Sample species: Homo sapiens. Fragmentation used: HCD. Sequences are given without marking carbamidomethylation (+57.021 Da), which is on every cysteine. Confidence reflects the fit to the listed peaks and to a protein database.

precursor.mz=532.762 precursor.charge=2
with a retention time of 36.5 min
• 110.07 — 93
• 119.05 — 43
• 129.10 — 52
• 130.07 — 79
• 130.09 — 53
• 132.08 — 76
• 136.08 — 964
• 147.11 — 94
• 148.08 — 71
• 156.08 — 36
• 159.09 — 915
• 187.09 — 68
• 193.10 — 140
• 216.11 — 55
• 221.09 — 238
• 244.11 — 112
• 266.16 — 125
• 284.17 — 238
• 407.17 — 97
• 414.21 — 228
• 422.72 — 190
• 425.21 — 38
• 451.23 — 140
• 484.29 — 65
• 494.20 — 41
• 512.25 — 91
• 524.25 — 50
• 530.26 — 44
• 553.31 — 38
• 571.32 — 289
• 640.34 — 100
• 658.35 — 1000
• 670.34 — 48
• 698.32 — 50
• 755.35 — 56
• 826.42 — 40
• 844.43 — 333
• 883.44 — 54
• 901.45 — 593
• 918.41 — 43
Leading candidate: YGWSSSLHK, probability 0.99
Modifications: none; Elemental formula: C49H69N13O14; Monoisotopic mass: 1063.5087 Da; Share of listed intensity explained: 90%; Bond coverage: 7 of 8; Taxon: Homo sapiens; Measured neutral mass: 1063.509 Da
Fragment matches:
• 110.07 — 93 "imm H"
• 119.05 — 43 "?"
• 129.10 — 52 "y1-H2O+"
• 130.07 — 79 "?"
• 130.09 — 53 "y1-NH3+"
• 132.08 — 76 "?"
• 136.08 — 964 "imm Y"
• 147.11 — 94 "y1+"
• 148.08 — 71 "?"
• 156.08 — 36 "?"
• 159.09 — 915 "imm W"
• 187.09 — 68 "?"
• 193.10 — 140 "a2+"
• 216.11 — 55 "internal-GW-CO"
• 221.09 — 238 "b2+"
• 244.11 — 112 "internal-GW"
• 266.16 — 125 "y2-H2O+"
• 284.17 — 238 "y2+"
• 407.17 — 97 "b3+"
• 414.21 — 228 "y7-NH3++"
• 422.72 — 190 "y7++"
• 425.21 — 38 "internal-SSLH"
• 451.23 — 140 "y8++"
• 484.29 — 65 "y4+"
• 494.20 — 41 "b4+"
• 512.25 — 91 "?"
• 524.25 — 50 "?"
• 530.26 — 44 "?"
• 553.31 — 38 "y5-H2O+"
• 571.32 — 289 "y5+"
• 640.34 — 100 "y6-H2O+"
• 658.35 — 1000 "y6+"
• 670.34 — 48 "?"
• 698.32 — 50 "?"
• 755.35 — 56 "?"
• 826.42 — 40 "y7-H2O+"
• 844.43 — 333 "y7+"
• 883.44 — 54 "y8-H2O+"
• 901.45 — 593 "y8+"
• 918.41 — 43 "b8+"